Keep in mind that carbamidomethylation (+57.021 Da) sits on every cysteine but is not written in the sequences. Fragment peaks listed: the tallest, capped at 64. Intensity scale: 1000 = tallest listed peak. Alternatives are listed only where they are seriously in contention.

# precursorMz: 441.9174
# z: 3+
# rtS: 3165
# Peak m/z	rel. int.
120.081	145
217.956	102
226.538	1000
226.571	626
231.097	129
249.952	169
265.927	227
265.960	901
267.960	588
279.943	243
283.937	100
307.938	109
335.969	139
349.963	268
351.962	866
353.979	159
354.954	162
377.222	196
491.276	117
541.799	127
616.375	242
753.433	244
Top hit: GALTEVHSILQR (confidence 90%)
Calculated mass: 1322.7306 Da
Error: -0.2 ppm
Bonds covered: 4 of 11
Cleavage: one end was not made by the enzyme
Peak identities: 377.22 y6++ | 491.28 y8++ | 541.80 y9++ | 616.38 y5 | 753.43 y6

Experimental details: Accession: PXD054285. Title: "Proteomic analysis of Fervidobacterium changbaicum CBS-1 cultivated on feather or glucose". The sample material stems from Fervidobacterium changbaicum. Sample conditions: strain: CBS-1; genome: CP026721. Proteolysis: trypsin. The instrument in this experiment was Orbitrap Exploris 480.